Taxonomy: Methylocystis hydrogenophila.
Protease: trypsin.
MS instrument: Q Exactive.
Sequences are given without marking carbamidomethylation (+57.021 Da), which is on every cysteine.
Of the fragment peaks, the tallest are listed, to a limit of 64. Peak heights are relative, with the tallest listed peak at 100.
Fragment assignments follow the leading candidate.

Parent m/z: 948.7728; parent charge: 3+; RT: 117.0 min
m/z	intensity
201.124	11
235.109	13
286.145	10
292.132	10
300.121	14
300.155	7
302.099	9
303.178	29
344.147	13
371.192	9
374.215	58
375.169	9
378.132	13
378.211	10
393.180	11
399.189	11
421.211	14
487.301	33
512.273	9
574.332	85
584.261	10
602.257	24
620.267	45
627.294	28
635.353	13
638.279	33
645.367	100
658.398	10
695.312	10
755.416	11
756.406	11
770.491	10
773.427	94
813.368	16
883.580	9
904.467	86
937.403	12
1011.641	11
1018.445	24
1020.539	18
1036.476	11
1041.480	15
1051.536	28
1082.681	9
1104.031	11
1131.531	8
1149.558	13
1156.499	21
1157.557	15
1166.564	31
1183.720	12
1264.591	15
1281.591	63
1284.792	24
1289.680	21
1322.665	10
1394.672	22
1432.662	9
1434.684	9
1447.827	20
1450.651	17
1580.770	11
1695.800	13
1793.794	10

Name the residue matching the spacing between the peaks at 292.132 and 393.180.
The spacing comes out at 101.048. That corresponds to threonine (T), residue mass 101.048.

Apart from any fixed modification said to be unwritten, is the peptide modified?
The answer is no.

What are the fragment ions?
303.178 (y2 +QR); 374.215 (y3 +A); 487.301 (y4 +L); 574.332 (y5 +S); 645.367 (y6 +A); 773.427 (y7 +Q); 904.467 (y8 +M); 1051.536 (y9 +F); 1166.564 (y10 +D); 1281.591 (y11 +D); 1394.672 (y12 +L); 1104.031 (y20(2+)); 292.132 (b3 +SGF); 393.180 (b4 +T); 638.279 (b7 +SGT); 937.403 (b10 +PSD); 1036.476 (b11 +V); 1149.558 (b12 +L); 1264.591 (b13 +D); 1450.651 (b15 +GE); 1793.794 (b18 +LDD); 286.145 (y2-NH3); 755.416 (y7-H2O); 756.406 (y7-NH3); 378.211 (y7-H2O(2+)); 375.169 (b4-H2O); 620.267 (b7-H2O); 1018.445 (b11-H2O); 1131.531 (b12-H2O); 201.124 (int. SL); 300.121 (int. PSD); 300.155 (int. GEL); 302.099 (int. DGE); 344.147 (int. LDD); 378.132 (int. DDF); 399.189 (int. PSDV); 512.273 (int. PSDVL)

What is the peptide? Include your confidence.
SGFTSGTPSDVLDGELDDFMQASLAQR - 99%